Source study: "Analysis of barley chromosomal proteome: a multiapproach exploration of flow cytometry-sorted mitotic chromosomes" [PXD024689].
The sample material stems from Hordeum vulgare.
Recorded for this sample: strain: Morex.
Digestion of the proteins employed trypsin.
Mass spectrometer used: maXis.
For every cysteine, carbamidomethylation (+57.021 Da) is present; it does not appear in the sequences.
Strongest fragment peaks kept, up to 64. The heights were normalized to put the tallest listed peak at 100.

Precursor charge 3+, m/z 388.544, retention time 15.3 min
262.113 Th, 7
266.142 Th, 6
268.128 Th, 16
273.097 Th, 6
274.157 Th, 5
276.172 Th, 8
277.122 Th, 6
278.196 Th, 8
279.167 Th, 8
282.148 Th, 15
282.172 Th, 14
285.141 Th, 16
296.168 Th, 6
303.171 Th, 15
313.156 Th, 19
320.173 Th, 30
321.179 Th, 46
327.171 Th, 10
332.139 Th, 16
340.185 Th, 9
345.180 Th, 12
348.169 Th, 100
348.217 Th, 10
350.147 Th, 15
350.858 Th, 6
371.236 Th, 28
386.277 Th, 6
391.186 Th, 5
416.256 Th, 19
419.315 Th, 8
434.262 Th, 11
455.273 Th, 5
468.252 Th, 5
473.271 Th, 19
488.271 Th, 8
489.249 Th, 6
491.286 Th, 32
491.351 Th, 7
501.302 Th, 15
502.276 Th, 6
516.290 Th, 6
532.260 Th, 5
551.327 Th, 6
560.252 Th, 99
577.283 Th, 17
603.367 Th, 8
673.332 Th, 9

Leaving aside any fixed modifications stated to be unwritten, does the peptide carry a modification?
Yes, the peptide carries cyclisation to pyroglutamate on the N-terminus.

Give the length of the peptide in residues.
11 residues long.

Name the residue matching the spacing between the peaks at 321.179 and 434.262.
Here the gap is 113.083, a match for leucine or isoleucine (L/I) with its residue mass of 113.084.

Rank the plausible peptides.
1) (pyro)-QVHPDIGISSK	99%

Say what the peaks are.
321.179 = y3 +SSK | 434.262 = y4 +I | 491.286 = y5 +G | 348.169 = b3 +(pyro)-QVH | 560.252 = b5 +PD | 673.332 = b6 +I | 303.171 = y3-H2O | 416.256 = y4-H2O | 473.271 = y5-H2O | 468.252 = y9-H2O++ | 320.173 = a3 | 345.180 = internal GISS | 350.147 = internal HPD

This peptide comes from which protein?
Histone H2B (F2DP48), residues 251 to 261; it is shared, with other genes numbering 29.